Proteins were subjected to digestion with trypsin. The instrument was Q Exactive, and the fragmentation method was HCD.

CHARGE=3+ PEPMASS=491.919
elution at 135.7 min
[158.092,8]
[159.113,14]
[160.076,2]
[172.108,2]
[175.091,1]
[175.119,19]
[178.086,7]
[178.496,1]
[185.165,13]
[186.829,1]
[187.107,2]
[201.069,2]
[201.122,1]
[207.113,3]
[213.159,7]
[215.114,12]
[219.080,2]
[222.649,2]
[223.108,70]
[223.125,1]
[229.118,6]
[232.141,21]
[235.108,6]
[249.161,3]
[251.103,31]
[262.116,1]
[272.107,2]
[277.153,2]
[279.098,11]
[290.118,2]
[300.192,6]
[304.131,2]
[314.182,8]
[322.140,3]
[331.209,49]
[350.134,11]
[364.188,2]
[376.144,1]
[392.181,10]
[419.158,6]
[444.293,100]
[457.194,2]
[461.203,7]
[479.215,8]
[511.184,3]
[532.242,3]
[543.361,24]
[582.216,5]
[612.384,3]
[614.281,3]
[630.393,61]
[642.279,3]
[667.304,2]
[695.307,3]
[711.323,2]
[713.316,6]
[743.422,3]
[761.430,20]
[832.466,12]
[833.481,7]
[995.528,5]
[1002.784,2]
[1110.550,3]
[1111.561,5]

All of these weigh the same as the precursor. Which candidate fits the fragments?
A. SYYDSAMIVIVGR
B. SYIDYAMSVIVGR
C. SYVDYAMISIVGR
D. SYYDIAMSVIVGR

Select B (SYIDYAMSVIVGR). Matched b and y ions stand at 7 for A, 16 for B, 6 for C and 12 for D.

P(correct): 99%
Fragment annotation: 158.092 = y1-NH3, 159.113 = int SV-CO, 175.119 = y1, 185.165 = int VI-CO, 187.107 = int SV, 201.069 = int MS-H2O, 201.122 = int ID-CO, 207.113 = int YA-CO, 213.159 = int VI, 215.114 = y2-NH3, 219.080 = int MS, 222.649 = y4(2+), 223.108 = a2, 229.118 = int ID, 232.141 = y2, 235.108 = int YA, 249.161 = int YI-CO, 251.103 = b2, 272.107 = int AMS-H2O, 277.153 = int YI, 279.098 = int DY, 290.118 = int AMS, 300.192 = int SVI, 314.182 = y3-NH3, 331.209 = y3, 350.134 = int DYA, 364.188 = b3, 392.181 = int YID, 444.293 = y4, 461.203 = b4-H2O, 479.215 = b4, 543.361 = y5, 612.384 = y6-H2O, 614.281 = a5, 630.393 = y6, 642.279 = b5, 695.307 = b6-H2O, 713.316 = b6, 743.422 = y7-H2O, 761.430 = y7, 832.466 = y8, 995.528 = y9, 1110.550 = y10